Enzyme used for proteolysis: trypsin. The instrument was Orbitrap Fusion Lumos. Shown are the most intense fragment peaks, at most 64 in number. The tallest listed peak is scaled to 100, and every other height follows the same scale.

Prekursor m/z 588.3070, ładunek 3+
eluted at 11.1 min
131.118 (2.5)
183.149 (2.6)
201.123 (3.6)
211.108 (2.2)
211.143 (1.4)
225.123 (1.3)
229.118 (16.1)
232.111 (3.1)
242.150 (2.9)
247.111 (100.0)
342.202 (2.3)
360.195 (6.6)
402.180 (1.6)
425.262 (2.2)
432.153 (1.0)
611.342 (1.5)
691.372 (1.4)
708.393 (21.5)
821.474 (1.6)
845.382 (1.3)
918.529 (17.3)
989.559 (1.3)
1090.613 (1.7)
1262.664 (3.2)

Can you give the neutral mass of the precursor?
The m/z less the proton mass (1.00728), all multiplied by 3, is 1761.899 Da.

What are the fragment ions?
425.26 is y(3) | 611.34 is y(4) | 708.39 is y(5) | 821.47 is y(6) | 918.53 is y(7) | 989.56 is y(8) | 1090.61 is y(9) | 1262.66 is y(11) | 242.15 is b(2) | 402.18 is b(3) | 845.38 is b(8) | 691.37 is y(5)-NH3 | 225.12 is b(2)-NH3 | 432.15 is int. C(cam)VGD

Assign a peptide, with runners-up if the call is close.
LQC(cam)VGDTAPLPWHIR 99%

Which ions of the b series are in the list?
b2, b3 and b8.